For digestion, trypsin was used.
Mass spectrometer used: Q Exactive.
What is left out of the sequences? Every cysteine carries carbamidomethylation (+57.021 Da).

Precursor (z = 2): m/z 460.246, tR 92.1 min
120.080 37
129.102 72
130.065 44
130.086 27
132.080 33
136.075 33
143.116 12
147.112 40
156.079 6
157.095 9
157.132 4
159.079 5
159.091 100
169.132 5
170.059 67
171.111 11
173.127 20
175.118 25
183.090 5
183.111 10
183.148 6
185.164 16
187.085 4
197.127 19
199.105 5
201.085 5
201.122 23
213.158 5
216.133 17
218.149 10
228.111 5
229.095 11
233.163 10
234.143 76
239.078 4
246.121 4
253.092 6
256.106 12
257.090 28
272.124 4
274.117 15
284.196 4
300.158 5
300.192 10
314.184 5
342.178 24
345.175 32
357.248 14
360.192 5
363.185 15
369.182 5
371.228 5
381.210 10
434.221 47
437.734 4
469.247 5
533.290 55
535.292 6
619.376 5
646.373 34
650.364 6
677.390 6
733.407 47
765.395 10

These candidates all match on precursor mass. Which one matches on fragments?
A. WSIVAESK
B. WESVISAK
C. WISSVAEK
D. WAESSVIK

A - WSIVAESK.

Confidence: almost certain
Marked peaks:
129.102	y1-H2O
130.086	y1-NH3
143.116	internal-VA-CO
147.112	y1
159.091	imm(W)
171.111	internal-VA
173.127	internal-SI-CO
183.111	internal-SI-H2O
185.164	internal-IV-CO
201.085	internal-AE
201.122	internal-SI
213.158	internal-IV
216.133	y2-H2O
234.143	y2
246.121	a2
256.106	b2-H2O
274.117	b2
284.196	internal-IVA
300.192	internal-SIV
345.175	y3-H2O
363.185	y3
371.228	internal-SIVA
434.221	y4
533.290	y5
646.373	y6
733.407	y7